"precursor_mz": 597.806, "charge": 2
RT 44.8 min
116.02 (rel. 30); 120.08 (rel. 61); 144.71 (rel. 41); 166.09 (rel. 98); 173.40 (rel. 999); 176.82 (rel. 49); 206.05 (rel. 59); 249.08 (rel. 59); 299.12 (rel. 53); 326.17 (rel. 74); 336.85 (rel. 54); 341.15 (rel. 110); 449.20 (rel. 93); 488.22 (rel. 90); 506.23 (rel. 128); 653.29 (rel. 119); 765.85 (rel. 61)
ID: IETVVFGPADF [90%]
Molecular formula: C57H83N11O17; Bonds covered: 4 of 10; Protein's organism: Ferrimicrobium acidiphilum; Neutral mass: 1193.597 Da; Order taken from the database: I1-V5, P8-D10
What each peak is:
116.02 (rel. 30) [n/a]; 120.08 (rel. 61) [immonium F]; 144.71 (rel. 41) [n/a]; 166.09 (rel. 98) [y1]; 173.40 (rel. 999) [n/a]; 176.82 (rel. 49) [n/a]; 206.05 (rel. 59) [n/a]; 249.08 (rel. 59) [n/a]; 299.12 (rel. 53) [n/a]; 326.17 (rel. 74) [b3-H2O]; 336.85 (rel. 54) [n/a]; 341.15 (rel. 110) [int GPAD]; 449.20 (rel. 93) [y4]; 488.22 (rel. 90) [y5-H2O]; 506.23 (rel. 128) [y5]; 653.29 (rel. 119) [y6]; 765.85 (rel. 61) [n/a]

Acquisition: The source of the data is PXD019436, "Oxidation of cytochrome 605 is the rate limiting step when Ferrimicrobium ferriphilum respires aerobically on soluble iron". The sample under study is from Ferrimicrobium acidiphilum DSM 19497. Sample conditions: run type: fraction series; strain: DSM 19497; material: cells; fraction: basic reverse phase fraction 09. Proteins were proteolysed with trypsin. These are HCD spectra acquired on Orbitrap Fusion.